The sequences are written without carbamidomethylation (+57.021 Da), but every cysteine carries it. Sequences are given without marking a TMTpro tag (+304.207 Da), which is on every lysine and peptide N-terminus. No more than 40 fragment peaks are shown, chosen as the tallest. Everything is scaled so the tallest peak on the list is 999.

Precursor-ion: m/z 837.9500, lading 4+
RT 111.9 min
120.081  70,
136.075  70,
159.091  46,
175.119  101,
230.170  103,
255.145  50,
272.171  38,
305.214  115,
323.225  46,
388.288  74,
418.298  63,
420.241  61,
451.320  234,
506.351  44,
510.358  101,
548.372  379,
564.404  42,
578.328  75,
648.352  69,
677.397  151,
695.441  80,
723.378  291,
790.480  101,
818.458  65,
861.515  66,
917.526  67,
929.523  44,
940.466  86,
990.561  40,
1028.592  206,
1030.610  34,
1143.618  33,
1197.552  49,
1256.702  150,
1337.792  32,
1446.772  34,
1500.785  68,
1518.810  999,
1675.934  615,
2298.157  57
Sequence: LCVIAECGELKEGDDWGIFPK
Confidence: firm, 99%
Mods: only the fixed ones
Elemental formula: C132[13C]21H241N29[15N]6O43S2
Matched intensity: 29%
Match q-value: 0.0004
Taxon: Mus musculus
Observed mass: 3347.771 Da
Annotated peaks:
120.08,F immonium
159.09,W immonium
305.21,whole tag
418.30,b1
451.32,y1
548.37,y2
578.33,b2
677.40,b3
695.44,y3
790.48,b4
861.52,b5
990.56,b6
2298.16,b15
Probably co-isolated: DLDVAVLVGSMPR (2+), giving y1 175.12, y2 272.17, b3 648.35, b5 818.46, b6 917.53, y9 929.52, y10 1028.59, b7 1030.61, y11 1143.62, y12 1256.70

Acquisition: Sample origin: Mus musculus. Sample details: material: chondrocytes; extract: total protein (unenriched); fraction: 08. The proteins were cleaved with trypsin. The data come from Orbitrap Fusion Lumos.